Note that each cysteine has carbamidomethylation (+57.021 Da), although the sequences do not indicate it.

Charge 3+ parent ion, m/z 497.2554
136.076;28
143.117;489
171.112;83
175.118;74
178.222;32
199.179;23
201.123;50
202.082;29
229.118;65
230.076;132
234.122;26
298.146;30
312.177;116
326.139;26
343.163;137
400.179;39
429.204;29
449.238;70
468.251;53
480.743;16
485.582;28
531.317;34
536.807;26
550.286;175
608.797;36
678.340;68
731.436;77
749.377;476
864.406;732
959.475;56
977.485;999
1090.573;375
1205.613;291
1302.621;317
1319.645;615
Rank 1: GLNDILDAQTHHR
Assignment confidence: secure
PTMs: none; Calculated mass: 1488.7433 Da; Backbone bonds with an ion: 11 of 12; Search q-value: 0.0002; Taxon: Drosophila melanogaster; Neutral mass: 1488.744 Da; Order not fixed by the main ion series: G1-L2
Matched peaks: 143.117 (a2); 171.112 (b2); 175.118 (y1); 201.123 (DI-CO internal); 202.082 (ND-CO internal); 229.118 (DI internal); 230.076 (ND internal); 312.177 (y2); 343.163 (LND internal); 400.179 (b4); 449.238 (y3); 480.743 (y8-NH3++); 550.286 (y4); 678.340 (y5); 749.377 (y6); 864.406 (y7); 959.475 (y8-H2O); 977.485 (y8); 1090.573 (y9); 1205.613 (y10); 1302.621 (y11-NH3); 1319.645 (y11)

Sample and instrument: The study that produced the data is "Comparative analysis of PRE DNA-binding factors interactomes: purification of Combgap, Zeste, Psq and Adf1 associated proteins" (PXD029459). Organism of origin: Drosophila melanogaster. Sample details: strain: S2 cells; material: nuclear extract; extract: immunoprecipitation eluate. For digestion, trypsin was used. Instrument | Orbitrap Fusion Lumos.